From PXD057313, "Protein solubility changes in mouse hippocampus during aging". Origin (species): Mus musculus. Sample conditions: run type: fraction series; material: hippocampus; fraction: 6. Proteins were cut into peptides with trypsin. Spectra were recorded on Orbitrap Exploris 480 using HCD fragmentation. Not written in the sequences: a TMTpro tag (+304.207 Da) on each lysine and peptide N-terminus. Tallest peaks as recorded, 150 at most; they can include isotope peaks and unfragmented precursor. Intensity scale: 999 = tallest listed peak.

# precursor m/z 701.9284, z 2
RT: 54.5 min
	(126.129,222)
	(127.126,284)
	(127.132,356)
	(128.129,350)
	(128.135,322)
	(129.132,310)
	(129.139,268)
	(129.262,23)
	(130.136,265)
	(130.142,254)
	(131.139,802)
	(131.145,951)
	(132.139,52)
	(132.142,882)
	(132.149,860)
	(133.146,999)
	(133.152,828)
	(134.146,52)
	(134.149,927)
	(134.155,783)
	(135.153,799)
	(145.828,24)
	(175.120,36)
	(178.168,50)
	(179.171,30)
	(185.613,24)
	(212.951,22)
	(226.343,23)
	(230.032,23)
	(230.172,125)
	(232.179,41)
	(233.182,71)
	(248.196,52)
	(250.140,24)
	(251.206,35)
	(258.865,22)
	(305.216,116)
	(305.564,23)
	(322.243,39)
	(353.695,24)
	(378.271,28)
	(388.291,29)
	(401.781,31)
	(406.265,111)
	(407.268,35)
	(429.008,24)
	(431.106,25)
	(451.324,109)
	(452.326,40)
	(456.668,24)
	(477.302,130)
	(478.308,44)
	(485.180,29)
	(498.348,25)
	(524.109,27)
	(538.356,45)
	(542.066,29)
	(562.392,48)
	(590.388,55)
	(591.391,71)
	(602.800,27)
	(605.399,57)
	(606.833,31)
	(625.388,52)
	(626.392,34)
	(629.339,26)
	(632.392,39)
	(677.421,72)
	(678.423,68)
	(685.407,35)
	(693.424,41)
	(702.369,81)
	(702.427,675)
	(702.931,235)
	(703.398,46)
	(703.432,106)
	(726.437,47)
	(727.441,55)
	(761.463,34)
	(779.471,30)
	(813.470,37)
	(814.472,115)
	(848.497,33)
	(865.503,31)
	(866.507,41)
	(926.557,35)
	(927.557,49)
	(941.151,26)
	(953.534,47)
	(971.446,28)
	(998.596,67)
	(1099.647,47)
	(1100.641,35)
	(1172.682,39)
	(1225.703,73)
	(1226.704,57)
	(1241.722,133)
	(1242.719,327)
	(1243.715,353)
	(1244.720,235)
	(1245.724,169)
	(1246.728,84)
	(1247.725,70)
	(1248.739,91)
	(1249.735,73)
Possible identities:
  TALSTSSK | 99%
PTMs: only the fixed ones
Explained intensity: 71%
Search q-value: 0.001
Source protein: Echinoderm microtubule-associated protein-like 6 (Eml6, Q5SQM0)
Position in protein: 944-951
Taxon: Mus musculus
Observed mass: 1401.842 Da
Residues the ladder does not order: none
Labelled peaks: {"126.129": "reporter ion", "127.126": "reporter ion", "127.132": "reporter ion", "128.129": "reporter ion", "128.135": "reporter ion", "129.132": "reporter ion", "129.139": "reporter ion", "130.136": "reporter ion", "130.142": "reporter ion", "131.139": "reporter ion", "131.145": "reporter ion", "132.139": "reporter ion", "132.142": "reporter ion", "132.149": "reporter ion", "133.146": "reporter ion", "133.152": "reporter ion", "134.146": "reporter ion", "134.149": "reporter ion", "134.155": "reporter ion", "135.153": "reporter ion", "305.216": "tag ion", "378.271": "a1", "406.265": "b1", "407.268": "b1 isotope", "451.324": "y1", "452.326": "y1 isotope", "477.302": "b2", "478.308": "b2 isotope", "538.356": "y2", "562.392": "a3", "590.388": "b3", "625.388": "y3", "626.392": "y3 isotope", "677.421": "b4", "726.437": "y4", "813.470": "y5", "865.503": "b6", "926.557": "y6"}